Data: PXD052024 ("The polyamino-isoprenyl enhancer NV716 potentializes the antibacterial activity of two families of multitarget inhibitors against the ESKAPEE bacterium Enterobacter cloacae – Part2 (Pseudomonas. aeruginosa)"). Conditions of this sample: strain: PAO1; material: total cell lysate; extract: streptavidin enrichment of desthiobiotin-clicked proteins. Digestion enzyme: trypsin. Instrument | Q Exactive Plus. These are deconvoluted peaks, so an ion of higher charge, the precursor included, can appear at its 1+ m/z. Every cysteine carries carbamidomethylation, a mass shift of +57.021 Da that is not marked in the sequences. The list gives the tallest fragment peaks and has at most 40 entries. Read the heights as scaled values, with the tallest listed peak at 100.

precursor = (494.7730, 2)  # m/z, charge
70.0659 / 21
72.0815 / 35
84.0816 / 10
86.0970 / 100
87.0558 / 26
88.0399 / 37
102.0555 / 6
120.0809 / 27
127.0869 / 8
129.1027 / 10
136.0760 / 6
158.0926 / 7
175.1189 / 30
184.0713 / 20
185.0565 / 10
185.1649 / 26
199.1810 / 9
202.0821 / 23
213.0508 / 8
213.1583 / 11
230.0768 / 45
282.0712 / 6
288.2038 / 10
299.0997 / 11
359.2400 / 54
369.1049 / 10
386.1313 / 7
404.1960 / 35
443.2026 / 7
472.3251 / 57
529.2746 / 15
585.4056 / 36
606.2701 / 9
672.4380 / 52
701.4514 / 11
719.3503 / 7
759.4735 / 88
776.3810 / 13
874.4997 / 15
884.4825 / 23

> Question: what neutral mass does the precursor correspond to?
Using (m/z − 1.00728) × 2, the mass is 987.531 Da.

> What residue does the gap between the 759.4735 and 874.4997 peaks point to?
The distance between the peaks is 115.0262, which fits the residue mass of aspartate (D), 115.0269.

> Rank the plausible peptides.
NDSSLIAIR, 99%

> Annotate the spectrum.
86.0970 -> immonium L/I, 87.0558 -> a1, 88.0399 -> immonium D, 158.0926 -> y1-NH3, 175.1189 -> y1, 202.0821 -> a2, 213.0508 -> b2-NH3, 230.0768 -> b2, 288.2038 -> y2, 299.0997 -> b3-H2O, 359.2400 -> y3, 386.1313 -> b4-H2O, 472.3251 -> y4, 585.4056 -> y5, 672.4380 -> y6, 759.4735 -> y7, 874.4997 -> y8